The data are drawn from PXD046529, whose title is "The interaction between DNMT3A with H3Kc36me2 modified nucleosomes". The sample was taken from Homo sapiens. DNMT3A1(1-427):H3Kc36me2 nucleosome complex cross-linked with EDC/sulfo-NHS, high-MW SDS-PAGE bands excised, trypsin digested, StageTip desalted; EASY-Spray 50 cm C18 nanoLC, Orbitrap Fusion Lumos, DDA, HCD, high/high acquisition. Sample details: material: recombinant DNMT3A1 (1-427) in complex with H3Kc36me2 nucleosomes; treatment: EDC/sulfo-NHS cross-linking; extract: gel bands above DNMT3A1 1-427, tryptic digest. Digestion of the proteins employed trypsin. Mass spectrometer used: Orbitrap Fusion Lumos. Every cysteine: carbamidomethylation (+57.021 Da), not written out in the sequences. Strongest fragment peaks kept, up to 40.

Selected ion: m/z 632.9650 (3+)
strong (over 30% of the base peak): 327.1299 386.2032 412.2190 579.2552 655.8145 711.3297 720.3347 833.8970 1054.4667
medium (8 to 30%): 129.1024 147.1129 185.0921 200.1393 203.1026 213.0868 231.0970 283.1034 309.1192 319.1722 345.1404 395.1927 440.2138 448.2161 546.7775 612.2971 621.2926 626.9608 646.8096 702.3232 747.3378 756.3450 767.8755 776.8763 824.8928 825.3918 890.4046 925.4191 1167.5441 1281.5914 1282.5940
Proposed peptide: EQKETNIESMKMEGSR
Certainty: 99%
PTMs: none
Molecular formula: C75H129N23O30S2
Monoisotopic mass: 1895.8717 Da
Share of listed intensity explained: 41%
Bonds covered: 8 of 15
From protein: DNA (cytosine-5)-methyltransferase 3A (DNMT3A, Q9Y6K1)
Location: 152-167
Species: Homo sapiens
Order taken from the database: E1-K3, E4-T5, S9-K11, G14-R16
Explained peaks: 319.1722 = y3+ +GSR, 448.2161 = y4+ +E, 579.2552 = y5+ +M, 925.4191 = y8+ +SMK, 1054.4667 = y9+ +E, 1167.5441 = y10+ +I, 1281.5914 = y11+ +N, 756.3450 = y13++ +ET, 386.2032 = b3+ +EQK, 747.3378 = y13-H2O++, 185.0921 = b3-NH3++, 626.9608 = prec-H2O+++, 327.1299 = int(ETN-H2O), 345.1404 = int(ETN), 1282.5940 = y11+ M+1